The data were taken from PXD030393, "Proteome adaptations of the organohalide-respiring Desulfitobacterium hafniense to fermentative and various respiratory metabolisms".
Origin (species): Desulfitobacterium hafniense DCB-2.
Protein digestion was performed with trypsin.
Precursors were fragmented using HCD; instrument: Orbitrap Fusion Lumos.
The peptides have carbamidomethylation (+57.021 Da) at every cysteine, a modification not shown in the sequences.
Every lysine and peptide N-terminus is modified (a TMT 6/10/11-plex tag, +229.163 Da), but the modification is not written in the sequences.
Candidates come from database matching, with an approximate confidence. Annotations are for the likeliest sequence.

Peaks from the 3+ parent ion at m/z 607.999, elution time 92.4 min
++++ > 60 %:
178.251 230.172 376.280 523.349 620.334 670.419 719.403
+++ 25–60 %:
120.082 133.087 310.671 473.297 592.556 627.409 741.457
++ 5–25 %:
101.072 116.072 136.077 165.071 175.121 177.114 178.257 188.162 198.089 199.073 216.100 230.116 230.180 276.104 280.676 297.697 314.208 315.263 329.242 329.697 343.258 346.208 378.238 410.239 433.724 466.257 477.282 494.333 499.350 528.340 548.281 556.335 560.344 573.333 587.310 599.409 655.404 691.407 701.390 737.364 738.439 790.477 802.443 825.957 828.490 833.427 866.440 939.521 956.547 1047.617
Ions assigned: y1 (376.280); y2 (523.349); y3 (670.419); y4 (741.457); y5 (828.490); y6 (956.547); b1 (343.258); b3 (620.334); b4 (719.403); b5 (866.440); y6-NH3 (939.521); b4-H2O (701.390); b5-CH4SO (802.443); a1 (315.263); a4 (691.407); int(QS-H2O) (198.089); int(QS) (216.100); int(M(ox)Q) (276.104); Imm-Q (101.072); Imm-F (120.082); tag ion (230.172)
Plausible peptides: {"INM(diox)VM(ox)QSAFFK": 0.90}
Modified residues: dioxidation on M3 and oxidation on M5
Molecular formula: C76[13C]8H134N16[15N]2O22S2
Intensity explained: 54%
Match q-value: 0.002
Stretches of unproven order: N2-M3